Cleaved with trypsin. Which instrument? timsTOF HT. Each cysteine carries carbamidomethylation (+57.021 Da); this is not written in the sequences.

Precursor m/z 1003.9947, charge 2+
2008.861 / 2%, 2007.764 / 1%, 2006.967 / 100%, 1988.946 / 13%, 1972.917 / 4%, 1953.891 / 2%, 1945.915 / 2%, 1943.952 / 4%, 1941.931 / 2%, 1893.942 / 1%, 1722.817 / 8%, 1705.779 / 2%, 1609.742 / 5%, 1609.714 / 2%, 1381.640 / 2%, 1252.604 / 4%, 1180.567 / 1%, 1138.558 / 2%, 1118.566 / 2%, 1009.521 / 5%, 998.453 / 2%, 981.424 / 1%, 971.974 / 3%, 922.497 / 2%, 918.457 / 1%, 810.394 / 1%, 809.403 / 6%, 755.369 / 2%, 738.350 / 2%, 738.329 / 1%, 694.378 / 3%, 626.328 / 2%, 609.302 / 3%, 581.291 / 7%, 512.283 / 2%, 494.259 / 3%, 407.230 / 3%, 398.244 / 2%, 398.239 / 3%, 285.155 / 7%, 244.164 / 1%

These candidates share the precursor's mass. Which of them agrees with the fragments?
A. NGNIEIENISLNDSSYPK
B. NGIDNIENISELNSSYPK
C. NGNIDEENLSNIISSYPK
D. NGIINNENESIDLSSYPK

(D)
b and y ions matched: 5 for A, 7 for B, 6 for C and 20 for D.

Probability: 0.99
Labelled peaks:
* 244.164 = y2
* 407.230 = y3
* 494.259 = y4
* 581.291 = y5
* 694.378 = y6
* 809.403 = y7
* 922.497 = y8
* 1009.521 = y9
* 1138.558 = y10
* 1252.604 = y11
* 1381.640 = y12
* 1609.742 = y14
* 1722.817 = y15
* 918.457 = y16++
* 285.155 = b3
* 398.239 = b4
* 512.283 = b5
* 626.328 = b6
* 755.369 = b7
* 998.453 = b9
* 1705.779 = y15-NH3
* 609.302 = b6-NH3
* 738.350 = b7-NH3
* 981.424 = b9-NH3
* 1180.567 = b11-H2O
* 2006.967 = p